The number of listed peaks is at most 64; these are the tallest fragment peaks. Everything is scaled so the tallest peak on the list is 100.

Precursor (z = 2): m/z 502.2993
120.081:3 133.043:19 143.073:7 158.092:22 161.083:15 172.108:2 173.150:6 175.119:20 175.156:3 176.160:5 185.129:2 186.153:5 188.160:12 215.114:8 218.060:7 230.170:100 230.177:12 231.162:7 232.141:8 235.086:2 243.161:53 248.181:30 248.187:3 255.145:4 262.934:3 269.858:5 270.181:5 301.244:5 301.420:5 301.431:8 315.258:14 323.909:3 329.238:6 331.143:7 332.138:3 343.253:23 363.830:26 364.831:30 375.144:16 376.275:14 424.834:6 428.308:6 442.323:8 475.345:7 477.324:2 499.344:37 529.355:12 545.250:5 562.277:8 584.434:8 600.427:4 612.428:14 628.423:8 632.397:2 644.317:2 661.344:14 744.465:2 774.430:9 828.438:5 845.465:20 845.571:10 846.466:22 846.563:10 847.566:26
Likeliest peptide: [TMT6plex]-LVGLC[Carbamidomethyl]GR
Confidence in the match: 99%
Competing matches: n/a
Modified residues: a TMT 6/10/11-plex tag on the N-terminus and carbamidomethylation on C5; Formula: C40[13C]4H79N12[15N]O11S; Error: -0.7 ppm; Backbone bonds with an ion: 6 of 6; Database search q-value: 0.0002; From protein: Serine/threonine-protein kinase VRK3 (Vrk3, Q8K3G5); Residues: 393-399; Protein's organism: Mus musculus; Precursor neutral mass: 1002.584 Da
Ion assignments: immonium C(cam) = 133.043, y1-NH3 = 158.092, y1 = 175.119, y2-NH3 = 215.114, intact tag = 230.170, y2 = 232.141, VGL internal = 270.181, a1 = 315.258, GLC[Carbamidomethyl] internal = 331.143, b1 = 343.253, y3-NH3 = 375.144, b2 = 442.323, b3 = 499.344, y5-NH3 = 545.250, y5 = 562.277, a4 = 584.434, b4 = 612.428, y6-NH3 = 644.317, y6 = 661.344

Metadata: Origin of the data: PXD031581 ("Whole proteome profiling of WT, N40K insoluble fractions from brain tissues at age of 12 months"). The sample originates from Mus musculus. Recorded for this sample: run type: fraction series; material: hippocampus; time: 12 months of age; extract: RIPA-insoluble fraction (8 M urea, 2% SDS); tmt mix: wild type and N40K transgenic; fraction: 25. The protease used was trypsin. Spectra from Q Exactive HF, fragmentation method HCD.